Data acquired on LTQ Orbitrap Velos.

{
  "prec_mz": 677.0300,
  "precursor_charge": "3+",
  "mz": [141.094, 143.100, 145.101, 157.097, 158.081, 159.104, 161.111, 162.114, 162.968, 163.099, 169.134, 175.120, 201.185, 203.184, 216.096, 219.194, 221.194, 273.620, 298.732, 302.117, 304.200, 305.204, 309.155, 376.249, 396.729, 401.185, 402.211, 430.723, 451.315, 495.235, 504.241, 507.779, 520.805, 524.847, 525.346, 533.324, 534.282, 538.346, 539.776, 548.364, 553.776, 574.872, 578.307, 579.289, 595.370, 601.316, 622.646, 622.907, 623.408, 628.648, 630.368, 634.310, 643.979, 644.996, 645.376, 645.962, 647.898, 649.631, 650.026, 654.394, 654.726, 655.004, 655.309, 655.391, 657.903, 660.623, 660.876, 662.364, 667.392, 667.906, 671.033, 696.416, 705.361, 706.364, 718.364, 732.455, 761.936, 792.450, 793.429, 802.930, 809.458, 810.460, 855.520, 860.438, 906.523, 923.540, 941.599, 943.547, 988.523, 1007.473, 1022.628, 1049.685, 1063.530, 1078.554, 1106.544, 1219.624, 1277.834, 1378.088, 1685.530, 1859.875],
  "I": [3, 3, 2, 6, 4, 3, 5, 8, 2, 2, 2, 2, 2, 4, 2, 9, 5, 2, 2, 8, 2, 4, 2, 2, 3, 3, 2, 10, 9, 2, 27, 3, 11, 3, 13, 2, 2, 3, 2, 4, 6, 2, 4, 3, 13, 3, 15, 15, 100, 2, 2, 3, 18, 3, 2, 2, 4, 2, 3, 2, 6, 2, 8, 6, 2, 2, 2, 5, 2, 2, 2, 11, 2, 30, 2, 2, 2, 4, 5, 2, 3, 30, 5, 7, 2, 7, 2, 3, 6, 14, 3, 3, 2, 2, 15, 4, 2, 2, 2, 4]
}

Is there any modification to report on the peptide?
Yes, the peptide carries an iTRAQ 8-plex tag on the N-terminus, oxidation on M7 and an iTRAQ 8-plex tag on K14.

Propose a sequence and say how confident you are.
  [iTRAQ8plex]-ASDQPGM[Oxidation]VINTGSK[iTRAQ8plex]: 99%

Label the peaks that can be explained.
302.117  internal PGM[Oxidation]
376.249  b1
396.729  y5-H2O^2
401.185  internal PGM[Oxidation]V
451.315  y1
538.346  y2
578.307  b3
595.370  y3
630.368  y10-CH4SO^2
662.364  y10^2
671.033  precursor-H2O^3
696.416  y4
706.364  b4
792.450  y5-H2O
793.429  y5-NH3
810.460  y5
860.438  b6
906.523  y6-NH3
923.540  y6
1007.473  b7
1078.554  a8
1106.544  b8
1219.624  b9